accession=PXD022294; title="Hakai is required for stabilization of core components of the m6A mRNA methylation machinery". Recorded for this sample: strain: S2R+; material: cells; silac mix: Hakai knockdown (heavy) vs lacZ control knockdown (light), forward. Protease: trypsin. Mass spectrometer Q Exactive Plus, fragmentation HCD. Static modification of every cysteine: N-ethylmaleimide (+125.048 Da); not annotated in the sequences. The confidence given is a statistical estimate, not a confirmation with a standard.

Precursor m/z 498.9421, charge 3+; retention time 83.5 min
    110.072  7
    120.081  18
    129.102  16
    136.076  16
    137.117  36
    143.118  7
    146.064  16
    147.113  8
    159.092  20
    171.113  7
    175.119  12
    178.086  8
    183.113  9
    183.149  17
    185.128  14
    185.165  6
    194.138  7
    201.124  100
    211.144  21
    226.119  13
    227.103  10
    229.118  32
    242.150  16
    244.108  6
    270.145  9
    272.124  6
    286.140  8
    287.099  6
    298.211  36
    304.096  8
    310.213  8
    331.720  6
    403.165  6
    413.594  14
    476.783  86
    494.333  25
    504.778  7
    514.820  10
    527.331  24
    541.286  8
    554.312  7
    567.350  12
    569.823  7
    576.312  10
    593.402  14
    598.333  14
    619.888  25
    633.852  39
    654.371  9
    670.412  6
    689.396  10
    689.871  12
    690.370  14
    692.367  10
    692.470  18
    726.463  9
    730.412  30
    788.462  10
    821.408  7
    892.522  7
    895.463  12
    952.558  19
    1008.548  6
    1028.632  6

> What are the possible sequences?
DLAGWPEAKPAAIR
Estimated confidence: very high
Other possibilities: none

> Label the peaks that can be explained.
201.12 -> a2 | 476.78 -> y9^2 | 633.85 -> y12^2 | 229.12 -> b2 | 527.33 -> y5 | 159.09 -> immonium W | 952.56 -> y9 | 242.15 -> LAG internal | 598.33 -> y11^2 | 175.12 -> y1 | 726.46 -> y7 | 569.82 -> y10^2